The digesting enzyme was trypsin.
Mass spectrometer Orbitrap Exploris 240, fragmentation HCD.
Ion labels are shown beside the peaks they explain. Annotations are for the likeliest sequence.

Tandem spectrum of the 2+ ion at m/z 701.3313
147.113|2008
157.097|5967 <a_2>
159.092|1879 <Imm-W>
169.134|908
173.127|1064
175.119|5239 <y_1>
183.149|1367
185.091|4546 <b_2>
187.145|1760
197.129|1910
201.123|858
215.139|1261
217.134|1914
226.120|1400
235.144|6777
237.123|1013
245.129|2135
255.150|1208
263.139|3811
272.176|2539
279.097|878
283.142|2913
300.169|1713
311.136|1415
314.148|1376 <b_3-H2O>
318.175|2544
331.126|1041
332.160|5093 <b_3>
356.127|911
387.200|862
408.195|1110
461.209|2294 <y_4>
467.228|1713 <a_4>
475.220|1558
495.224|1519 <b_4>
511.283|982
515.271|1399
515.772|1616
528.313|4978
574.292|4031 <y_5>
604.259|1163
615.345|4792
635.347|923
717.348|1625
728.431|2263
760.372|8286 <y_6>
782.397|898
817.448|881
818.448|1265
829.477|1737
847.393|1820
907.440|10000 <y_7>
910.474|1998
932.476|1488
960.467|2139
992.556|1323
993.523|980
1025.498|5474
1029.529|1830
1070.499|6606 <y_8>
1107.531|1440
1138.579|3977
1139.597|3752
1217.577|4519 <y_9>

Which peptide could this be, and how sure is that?
SPFYFWINGDR
Confidence in the match: confident

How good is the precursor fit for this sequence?
Since the calculated m/z is 701.3329, the error works out to -2.3 ppm.

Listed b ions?
b2, b3 and b4.